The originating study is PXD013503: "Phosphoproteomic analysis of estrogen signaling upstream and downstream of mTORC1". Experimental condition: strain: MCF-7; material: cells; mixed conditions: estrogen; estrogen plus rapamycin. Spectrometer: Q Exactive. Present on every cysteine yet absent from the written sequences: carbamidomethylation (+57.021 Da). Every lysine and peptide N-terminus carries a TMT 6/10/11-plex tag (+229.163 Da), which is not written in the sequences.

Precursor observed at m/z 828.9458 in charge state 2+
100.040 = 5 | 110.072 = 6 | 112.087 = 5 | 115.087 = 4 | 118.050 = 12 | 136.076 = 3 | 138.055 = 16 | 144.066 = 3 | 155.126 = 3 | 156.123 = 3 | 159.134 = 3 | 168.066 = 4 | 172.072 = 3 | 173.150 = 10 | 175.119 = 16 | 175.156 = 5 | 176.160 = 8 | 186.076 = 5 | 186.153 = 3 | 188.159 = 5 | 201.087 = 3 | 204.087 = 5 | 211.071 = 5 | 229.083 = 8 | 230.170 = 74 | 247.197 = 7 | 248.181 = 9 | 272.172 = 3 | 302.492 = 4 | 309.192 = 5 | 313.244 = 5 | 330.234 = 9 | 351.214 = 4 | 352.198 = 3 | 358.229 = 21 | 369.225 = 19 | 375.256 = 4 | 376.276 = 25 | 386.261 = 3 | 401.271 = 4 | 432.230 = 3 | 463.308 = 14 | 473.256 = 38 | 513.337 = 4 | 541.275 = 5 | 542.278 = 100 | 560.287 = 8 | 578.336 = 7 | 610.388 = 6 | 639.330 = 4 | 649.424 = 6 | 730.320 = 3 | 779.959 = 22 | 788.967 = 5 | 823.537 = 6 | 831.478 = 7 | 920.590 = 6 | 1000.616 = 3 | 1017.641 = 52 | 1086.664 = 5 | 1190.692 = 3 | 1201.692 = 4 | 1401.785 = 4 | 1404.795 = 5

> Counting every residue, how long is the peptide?
Residue count: 10.

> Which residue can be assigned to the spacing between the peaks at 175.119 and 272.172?
Subtraction gives 97.053, which matches the residue mass of proline (P) (97.053).

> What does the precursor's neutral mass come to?
Applying (m/z − 1.00728) × 2 yields 1655.877 Da.

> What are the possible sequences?
QDS(+79.97)PPPKPPR (99%)

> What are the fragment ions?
{"175.119": "y1", "272.172": "y2", "369.225": "y3", "823.537": "y5", "920.590": "y6", "1017.641": "y7", "358.229": "b1", "473.256": "b2", "351.214": "y3-H2O", "352.198": "y3-NH3", "1000.616": "y7-NH3", "1086.664": "y8-H3PO4", "1201.692": "y9-H3PO4", "542.278": "b3-H3PO4", "639.330": "b4-H3PO4", "1190.692": "b7-H3PO4", "330.234": "a1", "779.959": "p-H3PO4(2+)", "649.424": "internal-PPPK", "112.087": "Imm-R-NH3", "230.170": "cleaved tag"}

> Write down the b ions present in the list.
b1 and b2.

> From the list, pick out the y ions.
y1, y2, y3, y5, y6 and y7.